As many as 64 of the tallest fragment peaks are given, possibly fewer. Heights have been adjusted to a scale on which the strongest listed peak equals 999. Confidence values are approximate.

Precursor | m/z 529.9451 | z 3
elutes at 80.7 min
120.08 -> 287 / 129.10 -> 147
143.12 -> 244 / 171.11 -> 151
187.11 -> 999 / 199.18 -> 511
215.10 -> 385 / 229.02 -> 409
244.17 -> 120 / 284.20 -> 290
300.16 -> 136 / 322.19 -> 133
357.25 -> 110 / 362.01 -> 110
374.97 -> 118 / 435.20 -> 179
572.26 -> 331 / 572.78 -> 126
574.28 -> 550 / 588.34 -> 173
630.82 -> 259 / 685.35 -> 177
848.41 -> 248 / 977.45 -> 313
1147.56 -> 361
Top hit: DVILGLEYLHC(cam)QK
Conf.: 99%
Elemental formula: C71H114N18O21S
Calculated mass: 1586.8127 Da
Matched intensity: 69%
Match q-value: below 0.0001
Protein: Calcium/calmodulin-dependent protein kinase kinase 1 (CAMKK1, Q8N5S9)
Neutral mass: 1586.813 Da
Residues the ladder does not order: D1-V2, G5-L6, C11-K13
Fragment ions:
| m/z | ion |
|---|---|
| 435.20 | y_3 +C(cam)QK |
| 572.26 | y_4 +H |
| 685.35 | y_5 +L |
| 848.41 | y_6 +Y |
| 977.45 | y_7 +E |
| 1147.56 | y_9 +GL |
| 574.28 | y_9++ |
| 630.82 | y_10++ +L |
| 215.10 | b_2 +DV |
| 129.10 | y_1-H2O |
| 187.11 | a_2 |
| 143.12 | internal LG-CO |
| 171.11 | internal LG |
| 284.20 | internal ILG |
| 300.16 | internal GLE |

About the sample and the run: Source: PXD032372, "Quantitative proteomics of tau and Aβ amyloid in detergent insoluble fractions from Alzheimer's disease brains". Sample organism: Homo sapiens. Conditions of this sample: material: frontal cortex; clinical group: Alzheimer's disease. The sample was digested using trypsin. Note that the data were acquired on Orbitrap Eclipse with HCD fragmentation.